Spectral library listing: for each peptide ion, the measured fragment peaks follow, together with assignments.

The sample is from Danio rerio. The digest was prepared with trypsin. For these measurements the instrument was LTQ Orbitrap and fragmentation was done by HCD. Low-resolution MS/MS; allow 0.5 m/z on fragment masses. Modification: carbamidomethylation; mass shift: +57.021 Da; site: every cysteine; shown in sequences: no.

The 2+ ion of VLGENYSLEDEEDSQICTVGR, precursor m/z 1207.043
-----
185.1 / 178 a2
187.1 / 172
204.1 / 242
213.2 / 168 b2
232.1 / 686 y2
244.2 / 165
250.1 / 171
278.2 / 210
301.2 / 260
331.3 / 218 y3
432.3 / 616 y4
464.1 / 174
496.1 / 244 b5-17
497.1 / 156
513.2 / 242 b5
588.2 / 180
589.1 / 212
592.3 / 1000 y5
593.3 / 327 y5+i
599.7 / 240
631.3 / 264
632.5 / 250
660.3 / 239
676.3 / 380 b6
677.4 / 253
693.2 / 186
705.3 / 356 y6
706.2 / 236
708.2 / 171
718.3 / 199
746.4 / 213 b7-17
763.4 / 164 b7
807.5 / 271
822.0 / 186
833.5 / 186 y7
853.2 / 184
888.2 / 179
896.8 / 242
910.4 / 178
915.3 / 266
920.5 / 770 y8
921.4 / 321 y8+i
1024.4 / 181
1035.4 / 551 y9
1036.4 / 246 y9+i
1037.4 / 237
1038.5 / 206
1120.4 / 350 b10
1164.6 / 408 y10
1165.5 / 322 y10+i
1167.5 / 178
1293.5 / 177 y11
1294.7 / 356
1295.6 / 278
1408.7 / 548 y12
1409.7 / 572 y12+i
1410.5 / 173
1537.6 / 689 y13
1538.6 / 590 y13+i
1651.8 / 256
1652.7 / 172
1738.0 / 449 y15
1738.8 / 425 y15+i
1900.8 / 217 y16
-----
ID confidence: confident, 99%

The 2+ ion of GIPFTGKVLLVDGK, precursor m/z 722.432
-----
129.1 / 286 y1-18
130.2 / 111
143.1 / 434 a2
147.1 / 158 y1
170.9 / 105 b2
185.0 / 126
204.1 / 633 y2
214.0 / 126
217.1 / 1000
235.1 / 152
245.0 / 247
268.0 / 138 b3
319.1 / 279 y3
326.4 / 137
328.0 / 126
346.1 / 227
386.2 / 252
387.2 / 154
400.4 / 170
403.3 / 145
418.1 / 135 y4
425.6 / 83
464.9 / 113 y9^2
499.5 / 119
511.3 / 102
515.7 / 176
531.1 / 179 y5
532.3 / 199
533.4 / 196
534.3 / 81
613.4 / 129
628.1 / 216
630.3 / 184
637.5 / 223 y12^2
641.8 / 98
644.3 / 247 y6
731.5 / 151
743.5 / 308 y7
744.3 / 208
745.4 / 105
759.5 / 88
760.7 / 186
800.5 / 97 b8
811.5 / 173
856.5 / 65
858.7 / 109
871.7 / 70 y8
883.4 / 74
900.6 / 60
928.9 / 175
929.6 / 123
931.2 / 92
938.6 / 118
956.5 / 91
1029.7 / 495 y10
1030.7 / 303 y10+i
1034.3 / 84
1078.1 / 101
1133.5 / 60
1177.7 / 63
1197.7 / 70
1242.5 / 92
1274.8 / 75
1356.8 / 114
-----
ID confidence: confident, 99%

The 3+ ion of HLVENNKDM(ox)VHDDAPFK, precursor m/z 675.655
-----
129.1 / 264 y1-18
130.1 / 58
147.1 / 262 y1
155.3 / 72
173.2 / 59
178.2 / 71
201.2 / 84
223.1 / 265 a2
242.1 / 104
244.3 / 99
251.2 / 573 b2
252.1 / 93
332.3 / 126 b3-18
347.3 / 79
350.1 / 200 b3
361.2 / 72
372.0 / 71
391.4 / 244 y3
410.3 / 89
427.0 / 111
430.3 / 98
436.2 / 98
462.2 / 398 y4
467.0 / 124 b8-18^2
533.4 / 144
539.9 / 148
542.0 / 158
551.5 / 179
578.1 / 145 b15^3
586.5 / 175
654.3 / 1000
667.5 / 241 b11^2
670.2 / 265
692.4 / 177 y6
727.4 / 128
751.3 / 160
774.1 / 117 y13^2
776.8 / 113
782.7 / 219 b13^2
786.0 / 199
818.0 / 233 b14^2
829.6 / 263 y7 or y14-18^2
838.7 / 250 y14^2
855.9 / 312
888.0 / 516 y15^2
888.8 / 163
911.7 / 94
925.6 / 111
928.3 / 116 y8
940.3 / 238 b16^2
944.7 / 277 y16^2
945.4 / 194
1013.6 / 58
1021.2 / 68
1051.4 / 81
1060.2 / 55
1085.4 / 61
1126.4 / 113
1133.5 / 59
1134.5 / 55
1144.6 / 57
1190.6 / 175 y10
1192.4 / 60
1321.4 / 80
-----
ID confidence: confident, 99%